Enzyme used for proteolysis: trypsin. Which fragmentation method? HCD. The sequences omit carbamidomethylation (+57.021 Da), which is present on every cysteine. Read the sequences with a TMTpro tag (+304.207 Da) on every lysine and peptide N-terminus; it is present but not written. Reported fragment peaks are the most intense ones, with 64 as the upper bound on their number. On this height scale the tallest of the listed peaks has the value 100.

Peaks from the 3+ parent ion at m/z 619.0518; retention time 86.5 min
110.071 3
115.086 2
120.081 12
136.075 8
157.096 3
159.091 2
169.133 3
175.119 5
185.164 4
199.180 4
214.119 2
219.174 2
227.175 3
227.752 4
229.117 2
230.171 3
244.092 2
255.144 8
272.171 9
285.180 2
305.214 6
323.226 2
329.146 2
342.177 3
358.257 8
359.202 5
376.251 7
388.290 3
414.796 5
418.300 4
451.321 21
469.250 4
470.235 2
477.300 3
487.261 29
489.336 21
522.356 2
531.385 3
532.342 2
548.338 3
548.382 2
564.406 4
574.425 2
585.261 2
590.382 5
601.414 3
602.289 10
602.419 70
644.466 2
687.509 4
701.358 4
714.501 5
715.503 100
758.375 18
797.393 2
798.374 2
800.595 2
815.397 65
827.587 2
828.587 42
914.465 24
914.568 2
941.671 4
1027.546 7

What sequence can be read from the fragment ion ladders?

Precursor: m/z 619.0518; charge: 3+; neutral mass: 1854.134 Da.

y ions, from the C-terminus, starting at water plus a proton (19.018):
y1 175.119: +156.101 = R
y2 272.171: +97.052 = P
y3 359.202: +87.031 = S
y4 487.261: +128.059 = Q
y5 602.289: +115.028 = D
y6 701.358: +99.069 = V
y7 758.375: +57.017 = G
y8 815.397: +57.022 = G
y9 914.465: +99.068 = V
y10 1027.546: +113.081 = L/I
Subtract the last y ion from the whole peptide (MH+): 827.59 = residues not identified by this step

Take a proton (1.007) as the start and read the b series from the N-terminus:
b1 376.251: +375.244 = A with the terminal +304.21
b2 489.336: +113.085 = L/I
b3 602.419: +113.083 = L/I
b4 715.503: +113.084 = L/I
b5 828.587: +113.084 = L/I
b6 941.671: +113.084 = L/I

Spectrum assigned to ALLLLLVGGVDQSPR (calc. 1854.126 Da). Caveat: nothing in these steps tells L from I.

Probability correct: 99%
Fragment annotation:
175.119: y1+
272.171: y2+
359.202: y3+
487.261: y4+
602.289: y5+
701.358: y6+
758.375: y7+
815.397: y8+
914.465: y9+
1027.546: y10+
376.251: b1+
489.336: b2+
602.419: b3+
715.503: b4+
828.587: b5+
941.671: b6+
255.144: y2-NH3+
342.177: y3-NH3+
469.250: y4-H2O+
470.235: y4-NH3+
585.261: y5-NH3+
797.393: y8-H2O+
798.374: y8-NH3+
574.425: a3+
687.509: a4+
800.595: a5+
157.096: VG internal
199.180: LL-CO internal
214.119: VGG internal
227.175: LL internal
244.092: DQ internal
329.146: GGVD internal
305.214: whole tag